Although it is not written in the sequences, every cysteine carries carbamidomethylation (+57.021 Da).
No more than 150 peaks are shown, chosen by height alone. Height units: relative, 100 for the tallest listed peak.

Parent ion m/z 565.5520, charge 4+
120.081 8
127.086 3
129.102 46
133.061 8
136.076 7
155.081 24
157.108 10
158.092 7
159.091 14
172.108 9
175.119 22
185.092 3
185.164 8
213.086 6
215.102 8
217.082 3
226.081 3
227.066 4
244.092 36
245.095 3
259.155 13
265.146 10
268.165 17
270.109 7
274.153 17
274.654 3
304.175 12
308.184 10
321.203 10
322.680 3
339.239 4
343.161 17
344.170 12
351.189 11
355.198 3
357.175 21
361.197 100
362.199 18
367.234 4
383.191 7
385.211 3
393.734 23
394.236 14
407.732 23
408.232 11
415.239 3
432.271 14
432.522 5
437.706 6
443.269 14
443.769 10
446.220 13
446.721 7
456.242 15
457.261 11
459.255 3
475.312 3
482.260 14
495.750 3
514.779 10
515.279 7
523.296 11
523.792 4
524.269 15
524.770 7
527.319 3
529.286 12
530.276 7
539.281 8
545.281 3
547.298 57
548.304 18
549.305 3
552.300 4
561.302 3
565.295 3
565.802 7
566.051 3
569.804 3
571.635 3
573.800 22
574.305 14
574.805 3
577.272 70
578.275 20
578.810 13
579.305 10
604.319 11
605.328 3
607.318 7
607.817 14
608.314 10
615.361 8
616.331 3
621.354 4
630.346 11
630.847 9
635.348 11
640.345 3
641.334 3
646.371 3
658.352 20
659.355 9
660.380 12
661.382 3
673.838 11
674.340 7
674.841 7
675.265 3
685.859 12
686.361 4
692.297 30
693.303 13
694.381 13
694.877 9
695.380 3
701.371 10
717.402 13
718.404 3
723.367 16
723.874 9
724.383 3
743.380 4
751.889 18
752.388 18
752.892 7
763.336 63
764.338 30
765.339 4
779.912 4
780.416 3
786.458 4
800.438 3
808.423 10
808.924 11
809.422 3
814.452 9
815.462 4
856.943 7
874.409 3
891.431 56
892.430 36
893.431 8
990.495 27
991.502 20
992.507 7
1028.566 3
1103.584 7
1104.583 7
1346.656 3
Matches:
1) RFKDPGLVDQLVKADSEWR - 99%
Mods: none | Chemical formula: C101H159N29O30 | Mass error: -0.8 ppm | Cleavages seen: 16 of 18 | Species: Homo sapiens | Order not fixed by the main ion series: R1-F2, S16-E17
Fragment annotation:
175.119: y1
361.197: y2
577.272: y4
692.297: y5
763.336: y6
891.431: y7
446.220: y7++
990.495: y8
495.750: y8++
1103.584: y9
552.300: y9++
616.331: y10++
1346.656: y11
673.838: y11++
723.367: y12++
779.912: y13++
808.423: y14++
539.281: y14+++
856.943: y15++
571.635: y15+++
304.175: b2
432.271: b3
547.298: b4
274.153: b4++
322.680: b5++
701.371: b6
351.189: b6++
814.452: b7
407.732: b7++
457.261: b8++
514.779: b9++
578.810: b10++
635.348: b11++
523.296: b14+++
157.108: y1-H2O
158.092: y1-NH3
344.170: y2-NH3
675.265: y5-NH3
874.409: y7-NH3
437.706: y7-NH3++
607.318: y10-H2O++
607.817: y10-NH3++
415.239: b3-NH3
529.286: b4-H2O
530.276: b4-NH3
265.146: b4-H2O++
569.804: b10-H2O++
786.458: a7
561.302: precursor-NH3++++
127.086: internal-PG-CO
155.081: internal-PG
185.092: internal-DP-CO
213.086: internal-DP
215.102: internal-VD
217.082: internal-SE
244.092: internal-DQ
268.165: internal-PGL
270.109: internal-DPG
343.161: internal-VDQ
357.175: internal-DQL
367.234: internal-PGLV
383.191: internal-DPGL
456.242: internal-LVDQ
482.260: internal-PGLVD
120.081: Imm-F
159.091: Imm-W
245.095: internal-DQ isotope
274.654: b4++ isotope
362.199: y2 isotope
408.232: b7++ isotope
446.721: y7++ isotope
515.279: b9++ isotope
548.304: b4 isotope
549.305: b4 2nd isotope
578.275: y4 isotope
608.314: y10-NH3++ isotope
674.340: y11++ isotope
674.841: y11++ 2nd isotope
693.303: y5 isotope
723.874: y12++ isotope
764.338: y6 isotope
765.339: y6 2nd isotope
780.416: y13++ isotope
808.924: y14++ isotope
809.422: y14++ 2nd isotope
815.462: b7 isotope
892.430: y7 isotope
893.431: y7 2nd isotope
991.502: y8 isotope
992.507: y8 2nd isotope
1104.583: y9 isotope

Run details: The specimen is from Homo sapiens. Peptides were generated by digestion with trypsin. Fragmentation = HCD.